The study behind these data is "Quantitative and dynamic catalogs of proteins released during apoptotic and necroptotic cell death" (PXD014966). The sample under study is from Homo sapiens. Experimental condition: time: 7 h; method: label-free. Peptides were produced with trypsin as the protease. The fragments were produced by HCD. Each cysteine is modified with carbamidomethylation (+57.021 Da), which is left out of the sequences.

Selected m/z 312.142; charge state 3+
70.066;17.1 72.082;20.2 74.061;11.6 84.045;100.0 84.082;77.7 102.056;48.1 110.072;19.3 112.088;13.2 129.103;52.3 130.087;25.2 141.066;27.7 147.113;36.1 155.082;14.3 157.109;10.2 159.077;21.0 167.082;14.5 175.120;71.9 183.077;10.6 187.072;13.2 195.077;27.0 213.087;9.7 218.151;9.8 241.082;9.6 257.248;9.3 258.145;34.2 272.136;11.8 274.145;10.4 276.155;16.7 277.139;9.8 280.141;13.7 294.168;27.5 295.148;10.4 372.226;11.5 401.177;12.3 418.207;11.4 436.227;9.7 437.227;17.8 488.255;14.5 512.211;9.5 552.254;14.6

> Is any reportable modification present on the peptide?
Negative.

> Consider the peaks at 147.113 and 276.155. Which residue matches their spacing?
The match is glutamate (E): gap 129.042, residue mass 129.043.

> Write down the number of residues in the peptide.
Residues: 7.

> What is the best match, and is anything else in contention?
1. EEERDEK	90%

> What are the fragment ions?
84.045,immonium E-H2O
84.082,immonium K-NH3
129.103,y1-H2O
102.056,a1
147.113,y1
258.145,y2-H2O
130.087,y1-NH3
276.155,y2
112.088,immonium R-NH3
401.177,internal ERD
74.061,y1^2
274.145,y4^2
241.082,b2-H2O

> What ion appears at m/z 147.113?
The ion at m/z 147.113 is y1, corresponding to the last residue (K), charge 1+.

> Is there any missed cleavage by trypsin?
Missed sites: 1, after R4.